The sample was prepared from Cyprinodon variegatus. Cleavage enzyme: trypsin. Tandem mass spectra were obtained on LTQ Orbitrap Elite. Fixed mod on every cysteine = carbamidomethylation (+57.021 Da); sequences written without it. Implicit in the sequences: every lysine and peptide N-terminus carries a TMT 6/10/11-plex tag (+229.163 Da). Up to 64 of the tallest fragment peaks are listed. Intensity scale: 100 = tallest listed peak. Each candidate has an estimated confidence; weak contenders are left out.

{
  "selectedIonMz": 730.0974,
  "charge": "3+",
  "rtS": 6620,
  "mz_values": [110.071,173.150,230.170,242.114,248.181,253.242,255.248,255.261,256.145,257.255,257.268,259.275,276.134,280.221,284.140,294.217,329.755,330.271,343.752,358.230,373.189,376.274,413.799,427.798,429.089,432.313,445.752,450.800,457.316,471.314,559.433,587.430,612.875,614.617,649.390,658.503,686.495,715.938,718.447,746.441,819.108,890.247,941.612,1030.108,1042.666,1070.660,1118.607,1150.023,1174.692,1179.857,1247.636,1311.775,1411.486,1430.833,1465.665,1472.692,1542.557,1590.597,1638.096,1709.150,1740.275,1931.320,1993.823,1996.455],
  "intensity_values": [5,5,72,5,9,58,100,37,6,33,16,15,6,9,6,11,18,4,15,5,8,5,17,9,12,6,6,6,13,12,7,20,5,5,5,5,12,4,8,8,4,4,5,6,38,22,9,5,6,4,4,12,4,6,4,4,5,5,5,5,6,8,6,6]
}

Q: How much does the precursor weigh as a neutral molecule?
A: 2187.270 Da, where the mass equals 3 times (m/z − 1.00728).

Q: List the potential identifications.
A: {"KVPASEPGSFKPWA": "99%"}

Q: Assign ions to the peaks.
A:
230.170	cleaved tag
276.134	y2
294.217	b1 2+
343.752	b2 2+
373.189	y3
427.798	b4 2+
471.314	b5 2+
559.433	a1
587.430	b1
612.875	b8 2+
658.503	a2
686.495	b2
941.612	b5
1042.666	a6
1070.660	b6
1118.607	y8
1311.775	b9

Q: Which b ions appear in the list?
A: b1, b2, b4, b5, b6, b8 and b9.

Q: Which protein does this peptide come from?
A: Aldehyde oxidase 6 (A0A3Q2DJQ9), residues 1316 to 1329; the same sequence is also encoded elsewhere (other genes: 2).

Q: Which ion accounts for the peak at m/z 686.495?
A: Ion b2 is the peak at m/z 686.495: the first 2 residues (KV), charge 1+.

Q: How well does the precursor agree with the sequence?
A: The m/z should be 730.0960 in theory, so the error is +2.0 ppm.